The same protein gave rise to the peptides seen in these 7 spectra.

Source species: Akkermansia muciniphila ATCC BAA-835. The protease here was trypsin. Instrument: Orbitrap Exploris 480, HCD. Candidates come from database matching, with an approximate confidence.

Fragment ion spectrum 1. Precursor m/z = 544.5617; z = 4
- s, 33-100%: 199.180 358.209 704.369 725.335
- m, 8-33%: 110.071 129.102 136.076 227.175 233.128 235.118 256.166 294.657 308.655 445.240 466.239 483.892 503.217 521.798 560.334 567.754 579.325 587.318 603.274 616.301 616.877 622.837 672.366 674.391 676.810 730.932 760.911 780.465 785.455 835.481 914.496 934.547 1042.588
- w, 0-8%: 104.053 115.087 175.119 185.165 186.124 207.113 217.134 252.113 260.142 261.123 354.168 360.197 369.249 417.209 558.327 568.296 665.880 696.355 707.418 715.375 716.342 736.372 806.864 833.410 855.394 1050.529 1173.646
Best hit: HPHMIVLDLGKVQKLSGFR [near certain, 99%]
Marked peaks:
Imm-M	104.05
Imm-H	110.07
y1	175.12
b2	235.12
b4++	252.11
b5++	308.66
b3-H2O	354.17
y4	466.24
b4	503.22
y10++	560.33
y5	579.33
b5	616.30
y11++	616.88
y12-NH3++	665.88
y12++	674.39
y6	707.42
b6	715.38
y13++	730.93
y14++	780.47
y7	835.48
y8	934.55
Apparently also in the isolation window: ILYAMKELNLSPGGK, 3+, precursor 545.31. Ions: b2 227.18, y4 358.21, y5 445.24, y6 558.33, y7 672.37, y8 785.46, y9 914.50, y10 1042.59

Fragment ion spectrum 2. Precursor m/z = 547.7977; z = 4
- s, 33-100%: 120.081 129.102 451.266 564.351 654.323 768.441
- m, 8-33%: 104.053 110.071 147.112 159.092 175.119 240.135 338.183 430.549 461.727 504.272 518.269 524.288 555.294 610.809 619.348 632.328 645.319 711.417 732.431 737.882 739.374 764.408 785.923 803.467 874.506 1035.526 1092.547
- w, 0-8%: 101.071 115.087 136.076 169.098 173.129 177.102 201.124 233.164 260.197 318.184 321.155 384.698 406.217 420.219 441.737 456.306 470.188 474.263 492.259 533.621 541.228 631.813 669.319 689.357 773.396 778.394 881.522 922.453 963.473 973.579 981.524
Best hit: KEPVHMEALGQSLGFILYR [near certain, 99%]
Marked peaks:
Imm-Q	101.07
Imm-M	104.05
Imm-H	110.07
Imm-F	120.08
Imm-Y	136.08
b3-H2O++	169.10
int. SL-CO	173.13
y1	175.12
int. SL	201.12
b2-H2O	240.14
y2-NH3	321.16
y2	338.18
y3	451.27
b8++	461.73
b9++	518.27
y4	564.35
b11++	610.81
b12-H2O++	645.32
b12++	654.32
y5	711.42
b14++	739.37
y6	768.44
y7	881.52
b8	922.45
b9	1035.53
b10	1092.55

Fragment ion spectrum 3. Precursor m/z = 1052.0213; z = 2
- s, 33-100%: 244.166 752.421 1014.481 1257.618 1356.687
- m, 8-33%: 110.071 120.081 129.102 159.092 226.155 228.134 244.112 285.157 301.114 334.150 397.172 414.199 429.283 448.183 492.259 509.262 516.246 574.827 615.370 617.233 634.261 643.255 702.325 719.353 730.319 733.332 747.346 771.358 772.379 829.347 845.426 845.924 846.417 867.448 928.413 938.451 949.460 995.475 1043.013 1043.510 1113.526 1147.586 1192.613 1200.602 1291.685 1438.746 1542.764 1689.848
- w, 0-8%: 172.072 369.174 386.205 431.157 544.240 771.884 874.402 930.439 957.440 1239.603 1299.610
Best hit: INGEFWVGWFDHWGKPK [near certain, 99%]
Marked peaks:
Imm-H	110.07
Imm-F	120.08
y1-H2O	129.10
Imm-W	159.09
int. NG	172.07
y2-H2O	226.16
b2	228.13
y2	244.17
b3	285.16
int. NGE	301.11
a4	386.21
b4-NH3	397.17
b4	414.20
y4	429.28
int. NGEF	448.18
int. HWGK	509.26
b5-NH3	544.24
a6	719.35
b6-NH3	730.32
b6	747.35
y6	752.42
y12++	771.88
y12++ isotope	772.38
y13++	845.43
y13++ isotope	845.92
b7	846.42
y7	867.45
b15++	930.44
y15++	938.45
y16++	995.48
precursor-H2O++	1043.01
precursor-NH3++	1043.51
y9	1200.60
y10-H2O	1239.60
y10	1257.62
y11	1356.69
y12	1542.76
y13	1689.85

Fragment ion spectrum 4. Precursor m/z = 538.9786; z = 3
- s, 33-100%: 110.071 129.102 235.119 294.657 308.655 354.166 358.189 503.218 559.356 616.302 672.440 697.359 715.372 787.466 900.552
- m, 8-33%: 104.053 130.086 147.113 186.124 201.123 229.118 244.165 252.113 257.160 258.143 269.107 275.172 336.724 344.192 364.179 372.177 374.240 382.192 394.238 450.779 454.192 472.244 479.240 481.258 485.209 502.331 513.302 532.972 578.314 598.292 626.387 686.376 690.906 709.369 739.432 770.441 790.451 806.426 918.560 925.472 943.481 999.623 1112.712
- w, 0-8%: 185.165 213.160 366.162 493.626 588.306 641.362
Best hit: HPHMIVLDLGKVQK [near certain, 99%]
Marked peaks:
Imm-M	104.05
Imm-H	110.07
y1-H2O	129.10
y1-NH3	130.09
y1	147.11
int. IV-CO	185.17
int. GK	186.12
int. LD-CO	201.12
int. IV	213.16
int. LD	229.12
b2	235.12
b4++	252.11
y2-H2O	257.16
y2-NH3	258.14
int. HM	269.11
y2	275.17
b5++	308.66
y6++	336.72
b3-H2O	354.17
b6++	358.19
int. PHM	366.16
b3	372.18
y3	374.24
int. HMI	382.19
y7++	394.24
y8++	450.78
b8++	472.24
int. PHMI	479.24
int. HMIV	481.26
b4-H2O	485.21
y4	502.33
b4	503.22
precursor-H2O+++	532.97
y5	559.36
int. PHMIV	578.31
a5	588.31
b5-H2O	598.29
b5	616.30
y6	672.44
y12++	690.91
b6-H2O	697.36
b6	715.37
y13++	739.43
y7-NH3	770.44
y7	787.47
y8	900.55
b8-H2O	925.47
b8	943.48
y9	999.62
y10	1112.71

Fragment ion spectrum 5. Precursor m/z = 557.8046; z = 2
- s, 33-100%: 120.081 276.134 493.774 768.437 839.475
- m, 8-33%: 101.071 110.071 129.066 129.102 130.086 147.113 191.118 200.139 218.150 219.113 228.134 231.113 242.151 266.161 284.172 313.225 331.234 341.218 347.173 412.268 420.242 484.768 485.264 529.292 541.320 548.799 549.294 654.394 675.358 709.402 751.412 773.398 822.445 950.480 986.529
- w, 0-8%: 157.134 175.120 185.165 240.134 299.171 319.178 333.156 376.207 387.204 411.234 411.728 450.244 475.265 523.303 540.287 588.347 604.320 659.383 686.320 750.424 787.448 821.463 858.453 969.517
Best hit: GAFANLEKHK [near certain, 99%]
Marked peaks:
a2	101.07
Imm-H	110.07
Imm-F	120.08
b2	129.07
y1-H2O	129.10
y1-NH3	130.09
y1	147.11
int. AF-CO	191.12
int. NL-CO	200.14
int. AF	219.11
int. NL	228.13
y2-H2O	266.16
b3	276.13
y2	284.17
int. ANL	299.17
a4	319.18
int. FAN	333.16
b4	347.17
y6-NH3++	376.21
y7-H2O++	411.23
y7-NH3++	411.73
y3	412.27
y7++	420.24
y8-H2O++	484.77
y8-NH3++	485.26
y8++	493.77
y4-H2O	523.30
y9++	529.29
precursor-H2O++	548.80
precursor-NH3++	549.29
y5	654.39
b7-NH3	686.32
y6-H2O	750.42
y6-NH3	751.41
y6	768.44
y7-H2O	821.46
y7-NH3	822.45
y7	839.48
b9-H2O	950.48
y8-NH3	969.52
y8	986.53

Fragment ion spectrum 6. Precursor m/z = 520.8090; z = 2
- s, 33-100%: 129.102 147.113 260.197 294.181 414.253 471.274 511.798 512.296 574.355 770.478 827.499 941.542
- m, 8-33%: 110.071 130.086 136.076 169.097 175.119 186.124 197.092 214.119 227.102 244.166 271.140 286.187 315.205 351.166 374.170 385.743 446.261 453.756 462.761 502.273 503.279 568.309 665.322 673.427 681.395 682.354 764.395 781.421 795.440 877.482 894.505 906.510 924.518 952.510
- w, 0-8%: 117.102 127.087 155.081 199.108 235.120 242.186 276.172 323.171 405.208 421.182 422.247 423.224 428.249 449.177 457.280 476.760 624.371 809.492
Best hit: VNGPVKGELK [near certain, 99%]
Marked peaks:
int. GP-CO	127.09
y1-H2O	129.10
y1-NH3	130.09
y1	147.11
int. GP	155.08
a2	186.12
b2-NH3	197.09
b2	214.12
y2-H2O	242.19
y2	260.20
b3	271.14
b4-NH3	351.17
y7++	385.74
y8++	414.25
y4-H2O	428.25
y4	446.26
y9-NH3++	462.76
y9++	471.27
precursor-NH3++	512.30
y5	574.36
int. PVKGEL	624.37
y6	673.43
b8-NH3	764.40
y7	770.48
b8	781.42
y8-H2O	809.49
y8	827.50
b9-NH3	877.48
b9	894.51
y9-NH3	924.52
y9	941.54

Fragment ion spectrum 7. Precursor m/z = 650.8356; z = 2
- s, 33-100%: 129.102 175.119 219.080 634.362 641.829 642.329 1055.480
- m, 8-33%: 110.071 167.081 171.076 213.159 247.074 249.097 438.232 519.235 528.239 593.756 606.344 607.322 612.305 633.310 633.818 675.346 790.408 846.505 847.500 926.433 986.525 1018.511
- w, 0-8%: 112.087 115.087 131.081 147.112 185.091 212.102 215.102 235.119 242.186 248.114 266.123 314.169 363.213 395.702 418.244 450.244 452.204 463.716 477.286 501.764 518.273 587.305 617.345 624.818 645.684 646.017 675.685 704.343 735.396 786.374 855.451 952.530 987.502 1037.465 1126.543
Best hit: QHWKDRFQR [near certain, 98%]
Marked peaks:
Imm-H	110.07
Imm-R-NH3	112.09
y1	175.12
b2-H2O	248.11
b2-NH3	249.10
b2	266.12
y3	450.24
b3	452.20
y7++	518.27
y4	606.34
precursor-H2O++	641.83
precursor-NH3++	642.33
y5-NH3	704.34
y7-NH3	1018.51
b8	1126.54

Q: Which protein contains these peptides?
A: Beta-galactosidase (Amuc_1686, B2UM60).

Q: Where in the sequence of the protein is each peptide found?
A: QHWKDRFQR (63-71), GAFANLEKHK (246-255), INGEFWVGWFDHWGKPK (261-277), KEPVHMEALGQSLGFILYR (396-414), VNGPVKGELK (417-426), HPHMIVLDLGKVQK (734-747), HPHMIVLDLGKVQKLSGFR (734-752).

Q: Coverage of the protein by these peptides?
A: 84 of 780 residues (11%).